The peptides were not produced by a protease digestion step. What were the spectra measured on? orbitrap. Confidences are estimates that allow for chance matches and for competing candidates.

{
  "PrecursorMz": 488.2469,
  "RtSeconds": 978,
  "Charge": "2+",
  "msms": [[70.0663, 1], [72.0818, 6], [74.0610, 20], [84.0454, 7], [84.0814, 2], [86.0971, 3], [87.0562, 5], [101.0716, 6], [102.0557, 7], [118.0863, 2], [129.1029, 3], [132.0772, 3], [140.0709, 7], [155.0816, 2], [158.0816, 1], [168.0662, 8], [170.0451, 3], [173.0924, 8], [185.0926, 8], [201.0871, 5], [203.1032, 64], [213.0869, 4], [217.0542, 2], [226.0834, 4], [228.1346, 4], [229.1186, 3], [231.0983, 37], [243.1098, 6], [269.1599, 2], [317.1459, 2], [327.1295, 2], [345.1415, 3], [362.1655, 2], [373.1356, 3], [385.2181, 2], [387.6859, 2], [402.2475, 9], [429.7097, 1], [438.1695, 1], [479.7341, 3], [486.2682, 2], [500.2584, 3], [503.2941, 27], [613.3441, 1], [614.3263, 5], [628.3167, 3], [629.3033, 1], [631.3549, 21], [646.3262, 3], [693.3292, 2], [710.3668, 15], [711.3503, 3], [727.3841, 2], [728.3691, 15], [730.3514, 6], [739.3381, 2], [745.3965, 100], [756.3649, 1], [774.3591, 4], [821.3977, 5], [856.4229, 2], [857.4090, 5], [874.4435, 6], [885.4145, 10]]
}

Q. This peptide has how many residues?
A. Residues: 8.

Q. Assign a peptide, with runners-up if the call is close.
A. TENQTRQV - 99%

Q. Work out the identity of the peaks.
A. 118.0863 y1, 402.2475 y3, 503.2941 y4, 631.3549 y5, 745.3965 y6, 874.4435 y7, 231.0983 b2, 345.1415 b3, 730.3514 b6, 429.7097 b7^2, 228.1346 y2-H2O, 229.1186 y2-NH3, 385.2181 y3-NH3, 486.2682 y4-NH3, 613.3441 y5-H2O, 614.3263 y5-NH3, 727.3841 y6-H2O, 728.3691 y6-NH3, 856.4229 y7-H2O, 857.4090 y7-NH3, 213.0869 b2-H2O, 327.1295 b3-H2O, 74.0610 a1, 203.1032 a2, 317.1459 a3, 479.7341 precursor-NH3^2, 243.1098 int NQ, 500.2584 int NQTR, 72.0818 imm. V, 84.0454 imm. E-H2O, 87.0562 imm. N, 101.0716 imm. Q, 102.0557 imm. E

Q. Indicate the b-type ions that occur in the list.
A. b2, b3, b6 and b7.

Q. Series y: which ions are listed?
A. y1, y3, y4, y5, y6 and y7.

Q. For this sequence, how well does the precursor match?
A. The m/z should be 488.2463 in theory, so the error is +1.2 ppm.